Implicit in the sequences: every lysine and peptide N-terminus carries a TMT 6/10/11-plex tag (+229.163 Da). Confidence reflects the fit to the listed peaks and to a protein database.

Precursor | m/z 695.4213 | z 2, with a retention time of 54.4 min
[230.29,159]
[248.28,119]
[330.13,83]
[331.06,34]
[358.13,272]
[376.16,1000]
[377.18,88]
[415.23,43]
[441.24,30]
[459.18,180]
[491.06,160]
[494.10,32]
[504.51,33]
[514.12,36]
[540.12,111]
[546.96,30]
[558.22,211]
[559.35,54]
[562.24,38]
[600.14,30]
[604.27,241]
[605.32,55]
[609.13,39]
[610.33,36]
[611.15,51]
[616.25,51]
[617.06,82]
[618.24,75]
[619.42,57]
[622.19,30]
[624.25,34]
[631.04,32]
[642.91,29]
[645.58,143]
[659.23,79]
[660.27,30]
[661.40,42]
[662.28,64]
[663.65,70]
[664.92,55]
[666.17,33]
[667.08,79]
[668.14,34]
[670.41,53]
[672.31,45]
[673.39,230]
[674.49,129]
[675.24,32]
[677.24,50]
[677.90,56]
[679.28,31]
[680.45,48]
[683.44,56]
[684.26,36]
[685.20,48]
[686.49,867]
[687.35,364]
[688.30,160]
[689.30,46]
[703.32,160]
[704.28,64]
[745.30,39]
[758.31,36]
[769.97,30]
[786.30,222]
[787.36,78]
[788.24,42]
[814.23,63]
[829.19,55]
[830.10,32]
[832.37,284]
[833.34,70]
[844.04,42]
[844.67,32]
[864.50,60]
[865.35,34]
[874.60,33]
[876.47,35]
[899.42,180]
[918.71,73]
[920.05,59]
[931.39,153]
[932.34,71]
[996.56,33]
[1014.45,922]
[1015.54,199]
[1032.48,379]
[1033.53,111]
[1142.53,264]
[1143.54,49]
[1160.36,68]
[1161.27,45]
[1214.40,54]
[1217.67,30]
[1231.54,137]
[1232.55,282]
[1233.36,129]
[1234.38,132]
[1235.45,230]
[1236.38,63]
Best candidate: QTVEVLDK - almost certain
Modified residues: only the fixed ones; Elemental formula: C56[13C]8H110N12[15N]2O19; Calculated monoisotopic mass: 1388.8281 Da; Precursor mass error: -0.0 ppm; Intensity explained: 55%; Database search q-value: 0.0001; From protein: E3 ubiquitin-protein ligase TRIM8 (TRIM8, Q9BZR9); Location: 249-256; Taxon: Homo sapiens; Measured neutral mass: 1388.828 Da
Matched peaks:
330.13 → a1
358.13 → b1
376.16 → y1
377.18 → y1 iso1
441.24 → b2-H2O
459.18 → b2
491.06 → y2
540.12 → b3-H2O
558.22 → b3
559.35 → b3 iso1
604.27 → y3
605.32 → y3 iso1
686.49 → p-H2O^2+
703.32 → y4
704.28 → y4 iso1
758.31 → a5
786.30 → b5
787.36 → b5 iso1
832.37 → y5
833.34 → y5 iso1
899.42 → b6
931.39 → y6
932.34 → y6 iso1
1014.45 → b7
1015.54 → b7 iso1
1032.48 → y7
1033.53 → y7 iso1

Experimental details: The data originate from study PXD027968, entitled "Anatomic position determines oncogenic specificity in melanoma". This one is from Homo sapiens. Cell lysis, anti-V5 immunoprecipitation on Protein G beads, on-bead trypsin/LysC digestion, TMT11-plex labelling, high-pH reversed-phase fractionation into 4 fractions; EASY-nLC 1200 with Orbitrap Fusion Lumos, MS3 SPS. Conditions of this sample: strain: WM3918; material: melanoma cells; genotype: CRKL overexpression; extract: anti-V5 immunoprecipitation; multiplexed groups: V5-tagged CRKL bait (6 replicates) and untagged CRKL control (5 replicates). The proteins underwent trypsin digestion. Spectra were recorded on Orbitrap Fusion Lumos using CID fragmentation. Expect fragment mass errors of up to 0.5 m/z.